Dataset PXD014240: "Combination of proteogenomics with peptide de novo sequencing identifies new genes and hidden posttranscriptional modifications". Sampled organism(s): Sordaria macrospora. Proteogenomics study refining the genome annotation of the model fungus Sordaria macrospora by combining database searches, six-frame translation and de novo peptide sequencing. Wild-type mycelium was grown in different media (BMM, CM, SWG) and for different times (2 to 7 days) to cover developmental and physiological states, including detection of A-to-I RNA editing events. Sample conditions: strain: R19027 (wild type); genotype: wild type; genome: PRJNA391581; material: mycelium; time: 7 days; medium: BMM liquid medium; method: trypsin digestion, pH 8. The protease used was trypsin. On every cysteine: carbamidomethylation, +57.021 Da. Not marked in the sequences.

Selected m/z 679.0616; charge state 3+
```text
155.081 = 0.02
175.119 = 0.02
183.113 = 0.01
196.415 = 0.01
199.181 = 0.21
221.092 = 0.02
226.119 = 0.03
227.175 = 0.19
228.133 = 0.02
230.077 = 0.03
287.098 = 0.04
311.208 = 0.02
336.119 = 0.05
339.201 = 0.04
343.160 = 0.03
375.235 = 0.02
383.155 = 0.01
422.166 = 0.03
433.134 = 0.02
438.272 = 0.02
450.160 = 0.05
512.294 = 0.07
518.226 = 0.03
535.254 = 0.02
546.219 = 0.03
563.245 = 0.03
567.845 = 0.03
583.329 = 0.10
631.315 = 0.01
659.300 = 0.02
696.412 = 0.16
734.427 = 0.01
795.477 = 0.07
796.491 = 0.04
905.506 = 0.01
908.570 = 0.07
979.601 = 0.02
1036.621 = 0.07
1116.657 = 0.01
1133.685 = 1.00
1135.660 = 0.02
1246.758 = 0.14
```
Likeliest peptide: LLLNDGYLPGALVLAHSLR
Est. probability: 99%
Not ruled out: -
Formula: C94H155N25O25
Theoretical neutral mass: 2034.1626 Da
Precursor error: +0.2 ppm
Backbone bonds with an ion: 12 of 18
Protein: glycogenin glucosyltransferase (SMACR_06637, A0A8S8ZK61)
Location: 13-31
Precursor neutral mass: 2034.163 Da
Peptide ends: one end was not made by the enzyme
Peak labels:
ion	m/z
int(PG)	155.081
y1	175.119
a2	199.181
int(GY)	221.092
int(PGA)	226.119
b2	227.175
int(LN)	228.133
int(ND)	230.077
int(NDG)	287.098
int(DGY)	336.119
int(LPGA)	339.201
int(LND)	343.160
y3	375.235
int(PGALV)	438.272
int(NDGY)	450.160
y4	512.294
y5	583.329
y6	696.412
y7	795.477
y8	908.570
y9	979.601
y10	1036.621
y11-NH3	1116.657
y11	1133.685
y12	1246.758